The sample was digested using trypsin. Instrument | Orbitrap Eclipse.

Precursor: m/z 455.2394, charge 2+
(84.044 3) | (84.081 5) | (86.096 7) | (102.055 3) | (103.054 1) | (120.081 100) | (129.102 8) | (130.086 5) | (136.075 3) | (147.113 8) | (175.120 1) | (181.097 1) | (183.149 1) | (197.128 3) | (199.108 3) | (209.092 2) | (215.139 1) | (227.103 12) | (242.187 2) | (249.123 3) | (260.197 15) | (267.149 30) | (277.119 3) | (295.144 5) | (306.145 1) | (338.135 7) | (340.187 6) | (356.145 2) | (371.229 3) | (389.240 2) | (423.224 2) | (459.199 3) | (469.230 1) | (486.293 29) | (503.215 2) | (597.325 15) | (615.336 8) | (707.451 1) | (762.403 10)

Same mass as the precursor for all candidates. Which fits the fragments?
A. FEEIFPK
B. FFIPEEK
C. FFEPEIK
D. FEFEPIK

(C)
Match counts for b and y ions: 3 for A, 4 for B, 7 for C and 5 for D.

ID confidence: confident
Matched peaks: 147.113 -> y1, 260.197 -> y2, 389.240 -> y3, 486.293 -> y4, 615.336 -> y5, 762.403 -> y6, 295.144 -> b2, 129.102 -> y1-H2O, 130.086 -> y1-NH3, 242.187 -> y2-H2O, 371.229 -> y3-H2O, 597.325 -> y5-H2O, 267.149 -> a2, 199.108 -> int(EP-CO), 209.092 -> int(EP-H2O), 227.103 -> int(EP), 249.123 -> int(FE-CO), 277.119 -> int(FE), 338.135 -> int(EPE-H2O), 340.187 -> int(PEI), 356.145 -> int(EPE), 469.230 -> int(EPEI), 503.215 -> int(FEPE), 84.044 -> Imm-E-H2O, 84.081 -> Imm-K-NH3, 86.096 -> Imm-L/I, 102.055 -> Imm-E, 120.081 -> Imm-F